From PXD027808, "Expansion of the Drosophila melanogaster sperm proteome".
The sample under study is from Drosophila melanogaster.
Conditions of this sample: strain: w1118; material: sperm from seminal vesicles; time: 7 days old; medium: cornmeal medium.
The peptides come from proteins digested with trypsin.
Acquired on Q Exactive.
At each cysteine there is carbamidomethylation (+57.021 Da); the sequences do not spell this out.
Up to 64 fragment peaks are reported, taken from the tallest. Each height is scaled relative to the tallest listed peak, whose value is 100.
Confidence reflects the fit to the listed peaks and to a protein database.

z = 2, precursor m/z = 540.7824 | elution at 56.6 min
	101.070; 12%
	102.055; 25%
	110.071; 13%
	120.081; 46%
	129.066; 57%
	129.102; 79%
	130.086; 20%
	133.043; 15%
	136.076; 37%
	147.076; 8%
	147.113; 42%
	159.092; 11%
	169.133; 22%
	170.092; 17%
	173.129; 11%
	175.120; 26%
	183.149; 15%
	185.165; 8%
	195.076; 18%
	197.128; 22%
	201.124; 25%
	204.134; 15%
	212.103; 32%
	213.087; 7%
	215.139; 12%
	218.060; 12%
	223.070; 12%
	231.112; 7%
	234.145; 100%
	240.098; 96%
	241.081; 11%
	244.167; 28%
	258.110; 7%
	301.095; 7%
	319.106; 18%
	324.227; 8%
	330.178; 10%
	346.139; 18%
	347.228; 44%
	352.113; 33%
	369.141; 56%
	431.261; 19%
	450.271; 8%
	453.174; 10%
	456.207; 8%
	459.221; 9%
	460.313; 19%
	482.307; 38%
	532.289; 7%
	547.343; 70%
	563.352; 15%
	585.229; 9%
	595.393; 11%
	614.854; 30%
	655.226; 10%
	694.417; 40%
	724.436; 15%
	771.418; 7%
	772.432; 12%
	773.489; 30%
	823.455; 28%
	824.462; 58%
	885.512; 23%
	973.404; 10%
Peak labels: 147.113 [y1] | 234.145 [y2] | 347.228 [y3] | 460.313 [y4] | 547.343 [y5] | 694.417 [y6] | 823.455 [y7] | 258.110 [b2] | 129.102 [y1-H2O] | 130.086 [y1-NH3] | 240.098 [b2-H2O] | 241.081 [b2-NH3] | 369.141 [b3-H2O] | 102.055 [a1] | 101.070 [imm(Q)] | 120.081 [imm(F)]
Suggested sequence: EQEFSLISK
Probability: 0.99
Could also be: n/a
PTMs: none | Formula: C48H77N11O17 | Mass error: +0.3 ppm | Bond coverage: 7 of 8 | Observed mass: 1079.550 Da | Residues whose order the peaks leave open: E1-Q2